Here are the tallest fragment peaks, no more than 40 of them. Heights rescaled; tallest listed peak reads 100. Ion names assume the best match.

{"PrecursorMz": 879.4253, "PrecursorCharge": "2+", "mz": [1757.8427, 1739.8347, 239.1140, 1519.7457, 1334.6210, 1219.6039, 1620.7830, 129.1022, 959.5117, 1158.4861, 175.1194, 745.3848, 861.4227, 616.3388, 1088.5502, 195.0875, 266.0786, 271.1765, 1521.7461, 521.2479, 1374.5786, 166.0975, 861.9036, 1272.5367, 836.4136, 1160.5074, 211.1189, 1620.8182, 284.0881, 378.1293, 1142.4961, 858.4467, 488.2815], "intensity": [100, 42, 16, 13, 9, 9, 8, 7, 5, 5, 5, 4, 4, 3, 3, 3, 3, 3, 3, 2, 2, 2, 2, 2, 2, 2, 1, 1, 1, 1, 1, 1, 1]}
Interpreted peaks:
y1 175.1194
y4 488.2815
y5 616.3388
y6 745.3848
y8 959.5117
y9 1088.5502
y10 1219.6039
y11 1334.6210
y13 1519.7457
y14 1620.7830
b2 239.1140
b10 1142.4961
b5-H2O 521.2479
a2 211.1189
prec 1757.8427
Proposed peptides:
1) HTGKDMETIEQALER (0.99)
Mods: none | Molecular formula: C72H120N22O27S | Calculated mass: 1756.8414 Da | Error: -3.0 ppm | Matched intensity: 68% | Protein match: ATP-dependent Clp protease proteolytic subunit (NEMVEDRAFT_v1g192713, A7SRG8) | Position in protein: 181-195 | Organism: Nematostella vectensis | Observed mass: 1756.836 Da

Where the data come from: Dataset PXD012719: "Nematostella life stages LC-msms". Sample from Nematostella vectensis. Proteolytic enzyme: trypsin. Instrument for these spectra: Q Exactive. Fragment peaks have been charge-reduced to 1+ wherever their charge could be determined.